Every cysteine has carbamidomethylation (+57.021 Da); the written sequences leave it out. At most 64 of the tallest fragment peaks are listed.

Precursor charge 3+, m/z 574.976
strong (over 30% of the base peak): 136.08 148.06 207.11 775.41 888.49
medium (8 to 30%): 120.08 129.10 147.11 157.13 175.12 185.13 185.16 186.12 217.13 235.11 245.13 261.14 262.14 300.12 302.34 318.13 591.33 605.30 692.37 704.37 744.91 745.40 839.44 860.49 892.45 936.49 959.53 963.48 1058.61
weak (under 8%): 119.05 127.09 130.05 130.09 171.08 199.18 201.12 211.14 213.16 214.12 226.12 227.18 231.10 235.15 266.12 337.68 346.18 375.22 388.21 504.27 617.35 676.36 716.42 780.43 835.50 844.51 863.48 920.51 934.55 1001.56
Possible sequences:
* YASTEIVDKVIELDK | very strong
Mods: none; Intensity explained: 34%; Bonds covered: 11 of 14; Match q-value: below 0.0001
Peak identities: y1-H2O = 129.10, y1-NH3 = 130.09, Y immonium = 136.08, y1 = 147.11, a2 = 207.11, b2 = 235.11, y2 = 262.14, internal STE-H2O = 300.12, internal STE = 318.13, y3 = 375.22, y4 = 504.27, y5 = 617.35, y6 = 716.42, y13^2+ = 744.91, y14^2+ = 780.43, y7 = 844.51, y8 = 959.53, y9 = 1058.61

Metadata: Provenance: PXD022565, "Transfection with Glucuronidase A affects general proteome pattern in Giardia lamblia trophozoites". In terms of species, the sample is from Giardia duodenalis assemblage B. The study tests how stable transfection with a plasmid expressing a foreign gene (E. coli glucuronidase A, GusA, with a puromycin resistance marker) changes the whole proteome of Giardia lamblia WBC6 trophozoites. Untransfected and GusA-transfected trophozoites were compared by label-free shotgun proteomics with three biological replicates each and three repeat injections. The peptides result from digestion with trypsin. Tandem mass spectra were obtained on Q Exactive HF by means of HCD fragmentation.